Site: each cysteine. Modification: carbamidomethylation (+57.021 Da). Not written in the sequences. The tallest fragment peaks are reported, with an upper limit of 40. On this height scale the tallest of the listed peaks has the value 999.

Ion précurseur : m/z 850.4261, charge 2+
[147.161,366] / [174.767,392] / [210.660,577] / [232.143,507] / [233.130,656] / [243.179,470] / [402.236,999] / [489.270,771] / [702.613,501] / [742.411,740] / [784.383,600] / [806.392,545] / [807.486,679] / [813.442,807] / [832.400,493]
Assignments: a2 233.130, y4 489.270, y7 742.411, y8 813.442
Candidate: M(ox)IQNQQQAGPVDQVK
Certainty: 0.60
Not ruled out: something unlisted (confidence 0.40)
Precursor neutral mass: 1698.838 Da

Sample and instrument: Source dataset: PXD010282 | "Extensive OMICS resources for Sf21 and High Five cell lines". Species listed for the study: Spodoptera frugiperda and Trichoplusia ni. Experimental condition: strain: High Five; material: cells; extract: tryptic peptides, high pH reversed-phase prefractionated; method: MaxQuant Andromeda peak list, HCD FTMS. Peptides were generated by digestion with trypsin. Where isotope peaks gave a fragment's charge, it was converted to its singly charged m/z.